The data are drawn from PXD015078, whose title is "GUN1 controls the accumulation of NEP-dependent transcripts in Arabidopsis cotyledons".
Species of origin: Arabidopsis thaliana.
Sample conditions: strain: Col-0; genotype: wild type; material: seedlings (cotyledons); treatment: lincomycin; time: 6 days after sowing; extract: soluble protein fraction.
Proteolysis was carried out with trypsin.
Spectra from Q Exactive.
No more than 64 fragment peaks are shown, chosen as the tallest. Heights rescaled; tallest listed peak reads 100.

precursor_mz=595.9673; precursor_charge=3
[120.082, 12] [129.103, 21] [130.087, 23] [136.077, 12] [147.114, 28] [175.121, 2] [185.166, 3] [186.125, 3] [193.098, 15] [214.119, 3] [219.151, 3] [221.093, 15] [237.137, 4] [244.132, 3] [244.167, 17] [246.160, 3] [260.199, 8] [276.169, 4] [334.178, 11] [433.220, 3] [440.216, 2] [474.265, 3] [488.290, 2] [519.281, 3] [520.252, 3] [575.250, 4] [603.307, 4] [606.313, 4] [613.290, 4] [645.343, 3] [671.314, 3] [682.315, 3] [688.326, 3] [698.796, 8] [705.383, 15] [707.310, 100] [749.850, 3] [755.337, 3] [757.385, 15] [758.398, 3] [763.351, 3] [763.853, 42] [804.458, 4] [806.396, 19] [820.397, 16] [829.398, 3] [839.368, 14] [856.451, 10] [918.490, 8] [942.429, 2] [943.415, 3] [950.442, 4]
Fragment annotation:
  147.114 y1
  260.199 y2
  474.265 y8++
  433.220 b3
  520.252 b4
  839.368 b7
  707.310 b12++
  763.853 b13++
  820.397 b14++
  129.103 y1-H2O
  130.087 y1-NH3
  806.396 y14-H2O++
  698.796 b12-NH3++
  755.337 b13-NH3++
  120.082 F immonium
Sequence: RFESFGDSSREDLIK
Estimated probability: 90%
PTMs: none
Chemical formula: C77H120N22O27
Precursor error: +6.0 ppm
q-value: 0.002
Observed mass: 1784.880 Da